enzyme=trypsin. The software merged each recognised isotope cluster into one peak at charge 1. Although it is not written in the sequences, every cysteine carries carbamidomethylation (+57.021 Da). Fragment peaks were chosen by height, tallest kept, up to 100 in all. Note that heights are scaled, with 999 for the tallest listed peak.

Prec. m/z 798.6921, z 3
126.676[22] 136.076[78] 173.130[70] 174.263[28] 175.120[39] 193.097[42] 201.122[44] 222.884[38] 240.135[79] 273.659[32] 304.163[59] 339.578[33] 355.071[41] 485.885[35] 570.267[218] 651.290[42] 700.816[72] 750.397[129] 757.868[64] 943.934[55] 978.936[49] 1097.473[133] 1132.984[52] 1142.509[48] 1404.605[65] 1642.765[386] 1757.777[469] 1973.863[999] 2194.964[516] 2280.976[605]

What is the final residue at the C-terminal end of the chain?
Arginine (R).

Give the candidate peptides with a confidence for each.
LSGYSEDEIVNQSMRDHEER [0.99]

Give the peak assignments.
y16 1973.863
y19 2280.976
y14 1757.777
y13 1642.765
y4 570.267
y18++ 1097.473
b3-H2O 240.135
immonium Y 136.076
y11++ 700.816
a2 173.130
b13-H2O 1404.605
y2 304.163
y15++ 943.934
y16-NH3++ 978.936
b2 201.122
y10++ 651.290
y1 175.120

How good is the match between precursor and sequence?
That is an error of -0.4 ppm, since the calculated m/z is 798.6924.

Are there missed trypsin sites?
Cleavage did not occur after R15; the total is 1.

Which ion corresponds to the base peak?
The identity of the m/z 1973.863 peak is y16: the last 16 residues (SEDEIVNQSMRDHEER), charge 1+.